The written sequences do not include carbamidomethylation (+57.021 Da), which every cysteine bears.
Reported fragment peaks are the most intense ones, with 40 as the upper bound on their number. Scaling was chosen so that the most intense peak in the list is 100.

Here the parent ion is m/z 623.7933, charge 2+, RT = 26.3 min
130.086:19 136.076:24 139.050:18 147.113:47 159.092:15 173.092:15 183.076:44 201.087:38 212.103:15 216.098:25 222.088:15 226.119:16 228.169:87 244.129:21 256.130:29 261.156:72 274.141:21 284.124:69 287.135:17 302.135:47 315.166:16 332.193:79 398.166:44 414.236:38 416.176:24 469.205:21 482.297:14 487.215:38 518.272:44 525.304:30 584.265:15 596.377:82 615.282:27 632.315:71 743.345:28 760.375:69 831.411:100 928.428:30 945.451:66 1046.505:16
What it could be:
  (fo)-TATNAQNWANK, 90%
Mass error: -1.4 ppm; Share of listed intensity explained: 73%; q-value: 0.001; Residues whose order the peaks leave open: T1-A2
Fragment assignments: 147.113 [y1], 261.156 [y2], 332.193 [y3], 518.272 [y4], 632.315 [y5], 760.375 [y6], 831.411 [y7], 945.451 [y8], 1046.505 [y9], 201.087 [b2], 302.135 [b3], 416.176 [b4], 487.215 [b5], 130.086 [y1-NH3], 244.129 [y2-NH3], 315.166 [y3-NH3], 743.345 [y6-NH3], 928.428 [y8-NH3], 183.076 [b2-H2O], 284.124 [b3-H2O], 398.166 [b4-H2O], 469.205 [b5-H2O], 173.092 [a2], 274.141 [a3], 216.098 [int. TN], 287.135 [int. ATN], 159.092 [imm. W]

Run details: Origin (species): Equus caballus. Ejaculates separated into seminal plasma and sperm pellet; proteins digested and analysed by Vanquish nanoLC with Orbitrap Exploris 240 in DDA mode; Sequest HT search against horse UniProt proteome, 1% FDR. Sample conditions: material: spermatozoa (semen pellet). Proteolysis: trypsin. Which fragmentation method? HCD.